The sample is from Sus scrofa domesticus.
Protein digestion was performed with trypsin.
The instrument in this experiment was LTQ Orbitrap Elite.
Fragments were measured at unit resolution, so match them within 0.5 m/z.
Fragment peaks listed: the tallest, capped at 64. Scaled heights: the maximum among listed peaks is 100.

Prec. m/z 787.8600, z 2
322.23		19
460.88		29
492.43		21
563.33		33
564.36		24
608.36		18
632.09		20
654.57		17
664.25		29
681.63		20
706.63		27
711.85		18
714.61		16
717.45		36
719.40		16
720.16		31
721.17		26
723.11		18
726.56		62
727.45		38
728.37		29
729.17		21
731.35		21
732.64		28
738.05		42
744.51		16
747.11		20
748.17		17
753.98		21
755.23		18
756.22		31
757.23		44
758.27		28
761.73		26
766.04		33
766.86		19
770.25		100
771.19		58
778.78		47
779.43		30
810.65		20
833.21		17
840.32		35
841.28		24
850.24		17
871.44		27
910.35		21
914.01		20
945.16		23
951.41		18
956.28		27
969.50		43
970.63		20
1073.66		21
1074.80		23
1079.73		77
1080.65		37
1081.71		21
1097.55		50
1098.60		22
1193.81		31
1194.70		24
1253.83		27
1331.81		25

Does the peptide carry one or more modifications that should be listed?
No, none to report.

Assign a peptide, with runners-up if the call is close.
DQSFQENYAGIFR
Probability correct: 90%

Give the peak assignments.
322.23 [y2] | 492.43 [y4] | 563.33 [y5] | 726.56 [y6] | 840.32 [y7] | 969.50 [y8] | 1097.55 [y9] | 1331.81 [y11] | 951.41 [y8-18] | 778.78 [parent-18(2+)] | 727.45 [y6 iso1] | 970.63 [y8 iso1] | 1098.60 [y9 iso1]

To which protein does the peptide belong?
Calpain-2 catalytic subunit (A0A8D1V4E1), residues 317 to 329; it is shared, with other genes numbering 11.

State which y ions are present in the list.
y2, y4, y5, y6, y7, y8, y9 and y11.